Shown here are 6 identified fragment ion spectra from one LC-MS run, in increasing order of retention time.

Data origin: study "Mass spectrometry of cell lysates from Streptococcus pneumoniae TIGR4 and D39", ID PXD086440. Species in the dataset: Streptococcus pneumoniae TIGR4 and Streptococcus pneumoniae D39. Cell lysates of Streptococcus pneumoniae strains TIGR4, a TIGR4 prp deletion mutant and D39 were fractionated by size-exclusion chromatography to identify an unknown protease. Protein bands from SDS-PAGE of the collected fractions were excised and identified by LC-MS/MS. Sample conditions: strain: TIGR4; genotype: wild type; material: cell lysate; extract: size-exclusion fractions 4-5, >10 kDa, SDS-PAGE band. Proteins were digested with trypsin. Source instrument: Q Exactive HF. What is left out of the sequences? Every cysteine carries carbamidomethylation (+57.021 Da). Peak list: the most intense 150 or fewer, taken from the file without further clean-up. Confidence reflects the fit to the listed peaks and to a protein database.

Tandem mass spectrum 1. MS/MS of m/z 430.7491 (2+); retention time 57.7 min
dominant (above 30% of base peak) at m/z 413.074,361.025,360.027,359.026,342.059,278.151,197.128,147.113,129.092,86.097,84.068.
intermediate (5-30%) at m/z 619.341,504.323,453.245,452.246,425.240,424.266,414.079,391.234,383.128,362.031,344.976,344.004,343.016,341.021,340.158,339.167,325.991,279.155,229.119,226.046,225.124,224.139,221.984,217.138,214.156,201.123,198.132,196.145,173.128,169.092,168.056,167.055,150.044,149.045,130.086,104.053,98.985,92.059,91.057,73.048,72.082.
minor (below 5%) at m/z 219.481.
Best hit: QIDLIMK
Probability: 99%
Competing matches: none in contention
Mods: none
Formula: C38H69N9O11S
Fragment assignments:
y1+: 147.113
y2+: 278.151
y3+: 391.234
y4+: 504.323
y5+: 619.341
y1-NH3+: 130.086
b2-H2O+: 224.139
b2-NH3+: 225.124
b3-H2O+: 339.167
b4-H2O+: 452.246
a2+: 214.156
imm(L/I): 86.097
imm(M): 104.053
y2+ iso1: 279.155
b4-H2O+ iso1: 453.245

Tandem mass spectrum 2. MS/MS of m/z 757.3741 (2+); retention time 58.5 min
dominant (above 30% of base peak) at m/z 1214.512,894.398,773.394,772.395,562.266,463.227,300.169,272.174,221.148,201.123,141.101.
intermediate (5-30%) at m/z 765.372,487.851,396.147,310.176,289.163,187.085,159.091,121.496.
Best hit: LWAENGAPLHDYK
Probability: 90%
Competing matches: none in contention
Mods: none
Formula: C70H100N18O20
Fragment assignments:
y2+: 310.176
y4+: 562.266
y6+: 772.395
b2+: 300.169
a2+: 272.174
PLHD internal: 463.227
imm(W): 159.091
y6+ iso1: 773.394

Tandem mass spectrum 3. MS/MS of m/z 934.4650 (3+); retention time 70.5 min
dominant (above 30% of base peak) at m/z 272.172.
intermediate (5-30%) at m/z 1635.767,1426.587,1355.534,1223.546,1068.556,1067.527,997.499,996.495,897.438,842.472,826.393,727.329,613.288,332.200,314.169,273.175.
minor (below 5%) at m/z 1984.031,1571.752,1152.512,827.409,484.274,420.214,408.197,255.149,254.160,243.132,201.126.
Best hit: ALEVATTRPETM[Oxidation]FGDVAVAVNPEDPR
Probability: 90%
Competing matches: none in contention
Mods: oxidation on M12
Formula: C120H193N33O42S
Fragment assignments:
y2+: 272.172
y5+: 613.288
y6+: 727.329
y7+: 826.393
y8+: 897.438
y9+: 996.495
y10+: 1067.527
b3+: 314.169
b5+: 484.274
b8+: 842.472
b10+: 1068.556
b15+: 1635.767
y2-H2O+: 254.160
y2-NH3+: 255.149
b15-CH4SO+: 1571.752
LE internal: 243.132
y2+ iso1: 273.175
y9+ iso1: 997.499

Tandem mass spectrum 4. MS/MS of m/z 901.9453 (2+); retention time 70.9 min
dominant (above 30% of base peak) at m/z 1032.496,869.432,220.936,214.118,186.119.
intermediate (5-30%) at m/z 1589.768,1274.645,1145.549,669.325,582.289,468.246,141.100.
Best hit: NVSDLELYSLSNGTYK
Probability: 90%
Competing matches: none in contention
Mods: none
Formula: C79H123N19O29
Fragment assignments:
y4+: 468.246
y5+: 582.289
y6+: 669.325
y8+: 869.432
y9+: 1032.496
y11+: 1274.645
y14+: 1589.768
b2+: 214.118

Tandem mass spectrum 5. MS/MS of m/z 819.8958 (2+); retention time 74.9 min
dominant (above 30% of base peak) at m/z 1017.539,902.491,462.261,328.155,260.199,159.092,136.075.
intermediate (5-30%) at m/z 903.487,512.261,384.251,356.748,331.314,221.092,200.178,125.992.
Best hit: YGTWNDPTELAMLK
Probability: 90%
Competing matches: none in contention
Mods: none
Formula: C74H111N17O23S
Fragment assignments:
y2+: 260.199
y8+: 902.491
y9+: 1017.539
b2+: 221.092
imm(Y): 136.075
imm(W): 159.092
y8+ iso1: 903.487

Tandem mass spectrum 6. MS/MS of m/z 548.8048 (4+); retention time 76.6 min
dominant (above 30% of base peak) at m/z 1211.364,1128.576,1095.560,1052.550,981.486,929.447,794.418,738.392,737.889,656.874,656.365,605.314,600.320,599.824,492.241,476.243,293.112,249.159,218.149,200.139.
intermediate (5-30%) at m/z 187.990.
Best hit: AKYEILYIIRPNIEEEAK
Probability: 90%
Competing matches: none in contention
Mods: none
Formula: C101H162N24O30
Fragment assignments:
y2+: 218.149
y4+: 476.243
y8+: 929.447
y10++: 599.824
y11++: 656.365
y12++: 737.889
b2+: 200.139
b4+: 492.241
y17-NH3++: 1052.550
YE internal: 293.112
y10++ iso1: 600.320
y12++ iso1: 738.392